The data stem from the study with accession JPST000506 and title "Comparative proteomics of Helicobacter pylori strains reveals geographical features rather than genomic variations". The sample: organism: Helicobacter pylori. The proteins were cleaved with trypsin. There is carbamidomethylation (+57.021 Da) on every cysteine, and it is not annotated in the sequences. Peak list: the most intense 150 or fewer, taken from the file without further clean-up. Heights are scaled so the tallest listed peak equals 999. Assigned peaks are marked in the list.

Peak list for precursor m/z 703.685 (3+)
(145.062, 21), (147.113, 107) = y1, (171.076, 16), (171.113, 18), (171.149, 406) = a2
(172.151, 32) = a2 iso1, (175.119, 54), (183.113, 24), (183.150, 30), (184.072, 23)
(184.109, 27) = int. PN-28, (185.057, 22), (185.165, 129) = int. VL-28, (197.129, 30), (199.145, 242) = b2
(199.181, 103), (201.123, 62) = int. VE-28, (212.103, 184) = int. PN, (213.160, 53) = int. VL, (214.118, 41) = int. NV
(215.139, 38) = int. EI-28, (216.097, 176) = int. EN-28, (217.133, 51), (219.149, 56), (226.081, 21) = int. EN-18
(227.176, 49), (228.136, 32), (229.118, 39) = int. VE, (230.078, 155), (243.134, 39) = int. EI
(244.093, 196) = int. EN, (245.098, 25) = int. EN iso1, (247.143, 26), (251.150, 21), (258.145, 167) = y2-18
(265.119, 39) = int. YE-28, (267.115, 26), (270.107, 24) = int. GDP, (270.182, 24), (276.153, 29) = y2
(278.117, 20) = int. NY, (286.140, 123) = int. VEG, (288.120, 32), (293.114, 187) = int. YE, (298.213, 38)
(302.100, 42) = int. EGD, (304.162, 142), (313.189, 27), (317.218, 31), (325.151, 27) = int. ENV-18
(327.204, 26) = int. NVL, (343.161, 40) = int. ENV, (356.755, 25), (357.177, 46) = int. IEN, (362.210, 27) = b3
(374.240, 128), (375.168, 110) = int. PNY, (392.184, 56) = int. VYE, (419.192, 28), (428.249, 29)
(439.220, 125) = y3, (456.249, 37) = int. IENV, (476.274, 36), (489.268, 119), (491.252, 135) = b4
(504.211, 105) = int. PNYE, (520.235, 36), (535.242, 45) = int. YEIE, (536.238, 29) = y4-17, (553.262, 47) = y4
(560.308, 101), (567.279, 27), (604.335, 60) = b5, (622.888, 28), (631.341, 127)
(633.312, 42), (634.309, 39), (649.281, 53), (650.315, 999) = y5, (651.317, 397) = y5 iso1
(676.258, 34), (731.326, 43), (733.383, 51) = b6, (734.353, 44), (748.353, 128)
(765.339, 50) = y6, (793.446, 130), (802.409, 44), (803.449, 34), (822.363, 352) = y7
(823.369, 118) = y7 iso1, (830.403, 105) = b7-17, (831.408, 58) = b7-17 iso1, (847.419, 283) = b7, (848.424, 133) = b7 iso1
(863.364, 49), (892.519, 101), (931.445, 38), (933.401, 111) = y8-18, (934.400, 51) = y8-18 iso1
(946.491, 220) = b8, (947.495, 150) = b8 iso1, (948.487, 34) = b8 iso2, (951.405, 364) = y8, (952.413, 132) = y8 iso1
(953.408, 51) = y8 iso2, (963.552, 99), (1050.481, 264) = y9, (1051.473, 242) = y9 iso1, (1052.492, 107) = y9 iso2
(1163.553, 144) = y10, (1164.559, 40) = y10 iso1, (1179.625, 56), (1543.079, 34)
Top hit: VVYEIENVLVEGDPNYEK (confidence 0.99)
Mods: none
Elemental formula: C95H145N21O33
Monoisotopic mass: 2108.0314 Da
Intensity explained: 74%
Bond coverage: 16 of 17
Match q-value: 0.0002
Protein match: DNA-directed RNA polymerase subunit alpha (rpoA, P56001)
Observed mass: 2108.033 Da
Order not fixed by the main ion series: none